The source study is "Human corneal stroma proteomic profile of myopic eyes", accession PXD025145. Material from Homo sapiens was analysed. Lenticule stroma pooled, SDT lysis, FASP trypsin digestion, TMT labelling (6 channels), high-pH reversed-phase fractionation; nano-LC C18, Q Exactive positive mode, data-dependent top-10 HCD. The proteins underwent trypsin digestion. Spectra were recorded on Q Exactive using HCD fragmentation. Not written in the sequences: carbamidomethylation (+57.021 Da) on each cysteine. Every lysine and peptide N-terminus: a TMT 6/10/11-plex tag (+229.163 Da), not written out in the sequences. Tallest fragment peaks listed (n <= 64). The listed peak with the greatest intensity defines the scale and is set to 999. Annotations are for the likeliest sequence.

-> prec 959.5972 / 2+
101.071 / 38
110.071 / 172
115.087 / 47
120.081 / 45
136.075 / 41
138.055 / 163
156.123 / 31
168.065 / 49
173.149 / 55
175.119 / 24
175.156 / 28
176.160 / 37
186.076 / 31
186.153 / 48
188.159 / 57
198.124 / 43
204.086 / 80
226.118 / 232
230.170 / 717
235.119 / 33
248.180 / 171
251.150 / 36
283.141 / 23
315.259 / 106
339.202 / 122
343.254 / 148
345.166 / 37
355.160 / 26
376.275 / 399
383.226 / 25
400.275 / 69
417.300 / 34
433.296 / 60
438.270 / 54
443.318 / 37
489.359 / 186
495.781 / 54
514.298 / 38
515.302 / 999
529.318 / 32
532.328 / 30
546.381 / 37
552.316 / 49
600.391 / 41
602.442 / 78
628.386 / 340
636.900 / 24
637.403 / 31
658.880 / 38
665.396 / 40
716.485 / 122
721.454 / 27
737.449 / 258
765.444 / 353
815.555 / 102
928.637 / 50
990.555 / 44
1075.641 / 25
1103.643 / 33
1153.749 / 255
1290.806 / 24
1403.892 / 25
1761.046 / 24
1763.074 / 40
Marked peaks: 515.30 (b3+), 230.17 (whole tag), 376.28 (y1+), 765.44 (b5+), 628.39 (b4+), 737.45 (a5+), 1153.75 (y8+), 226.12 (internal PQ), 489.36 (y2+), 110.07 (immonium H), 343.25 (b1+), 716.49 (y4+), 339.20 (internal PQI), 315.26 (a1+), 815.56 (y5+), 602.44 (y3+), 400.28 (b2+), 495.78 (b7++), 438.27 (internal PQIV), 928.64 (y6+), 552.32 (internal PQIVN), 990.56 (b7+), 198.12 (internal PQ-CO), 600.39 (a4+), 665.40 (internal PQIVNL), 101.07 (immonium Q), 658.88 (b10++), 251.15 (internal LH), 1103.64 (b8+), 235.12 (internal HP), 1403.89 (y10+), 1075.64 (a8+), 1290.81 (y9+)
Hits:
* IGDLHPQIVNLLK (almost certain, 99%)
Modified residues: only the fixed ones
Intensity explained: 79%
Species: Homo sapiens
Measured neutral mass: 1917.180 Da